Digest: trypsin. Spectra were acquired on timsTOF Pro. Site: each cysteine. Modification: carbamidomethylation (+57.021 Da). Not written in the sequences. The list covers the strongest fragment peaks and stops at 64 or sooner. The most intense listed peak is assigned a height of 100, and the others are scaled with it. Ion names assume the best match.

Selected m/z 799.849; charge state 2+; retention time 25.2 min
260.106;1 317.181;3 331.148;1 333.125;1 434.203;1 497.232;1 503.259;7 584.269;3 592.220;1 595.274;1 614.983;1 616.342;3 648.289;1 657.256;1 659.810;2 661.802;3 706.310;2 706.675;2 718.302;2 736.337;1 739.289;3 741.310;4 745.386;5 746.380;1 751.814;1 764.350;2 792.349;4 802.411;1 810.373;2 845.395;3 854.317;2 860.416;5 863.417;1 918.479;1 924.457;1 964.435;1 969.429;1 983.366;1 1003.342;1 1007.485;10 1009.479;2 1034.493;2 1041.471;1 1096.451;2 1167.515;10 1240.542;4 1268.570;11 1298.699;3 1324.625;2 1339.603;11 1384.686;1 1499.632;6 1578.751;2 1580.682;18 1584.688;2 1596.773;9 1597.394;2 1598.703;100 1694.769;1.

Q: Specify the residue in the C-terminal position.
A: R (arginine).

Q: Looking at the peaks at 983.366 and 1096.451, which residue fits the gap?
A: The gap comes to 113.085. The residue that fits is leucine or isoleucine (L/I), residue mass 113.084.

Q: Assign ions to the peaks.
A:
| m/z | ion |
|---|---|
| 503.259 | y5 |
| 616.342 | y6 |
| 745.386 | y7 |
| 860.416 | y8 |
| 1007.485 | y9 |
| 1167.515 | y10 |
| 584.269 | y10++ |
| 1268.570 | y11 |
| 1339.603 | y12 |
| 1499.632 | y13 |
| 260.106 | b2 |
| 331.148 | b3 |
| 592.220 | b5 |
| 739.289 | b6 |
| 854.317 | b7 |
| 983.366 | b8 |
| 1096.451 | b9 |
| 741.310 | y13-H2O++ |
| 1598.703 | precursor |
| 333.125 | int. CAT |

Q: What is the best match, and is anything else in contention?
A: VCATCFDEIGEAAR
Confidence in the match: 99%

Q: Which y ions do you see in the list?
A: y5, y6, y7, y8, y9, y10, y11, y12 and y13.